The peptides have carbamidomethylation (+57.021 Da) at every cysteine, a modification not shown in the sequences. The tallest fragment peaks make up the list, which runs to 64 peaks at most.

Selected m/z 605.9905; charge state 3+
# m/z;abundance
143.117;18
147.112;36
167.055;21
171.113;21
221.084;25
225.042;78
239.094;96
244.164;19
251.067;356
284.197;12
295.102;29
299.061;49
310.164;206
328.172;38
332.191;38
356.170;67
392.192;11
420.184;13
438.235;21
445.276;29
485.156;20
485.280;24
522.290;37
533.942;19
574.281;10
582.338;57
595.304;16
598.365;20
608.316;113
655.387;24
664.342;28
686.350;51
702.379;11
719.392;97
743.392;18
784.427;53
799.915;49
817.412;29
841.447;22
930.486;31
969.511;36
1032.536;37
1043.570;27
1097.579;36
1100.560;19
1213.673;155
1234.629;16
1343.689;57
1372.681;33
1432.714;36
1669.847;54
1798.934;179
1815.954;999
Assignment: NRLTIGEGQQHHLGGAK
Estimated confidence: firm
Not ruled out: none close
Modified residues: none | Molecular formula: C76H126N28O24 | Theoretical neutral mass: 1814.9500 Da | Intensity explained: 48% | Precursor neutral mass: 1814.950 Da | Cleavage: one end was not made by the enzyme | Residues whose order the peaks leave open: N1-L3
Interpreted peaks: 147.112 y1, 332.191 y4, 445.276 y5, 582.338 y6, 719.392 y7, 1032.536 y10, 1432.714 y14, 485.280 b4, 598.365 b5, 655.387 b6, 784.427 b7, 841.447 b8, 969.511 b9, 1097.579 b10, 1234.629 b11, 686.350 b12++, 799.915 b15++, 1669.847 b16, 702.379 y7-NH3, 1815.954 precursor

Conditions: The analysed material came from Homo sapiens. Experimental condition: material: kidney glomeruli (laser-microdissected, FFPE biopsy); clinical group: membranous nephropathy. Proteins were cut into peptides with trypsin. Instrument = Q Exactive.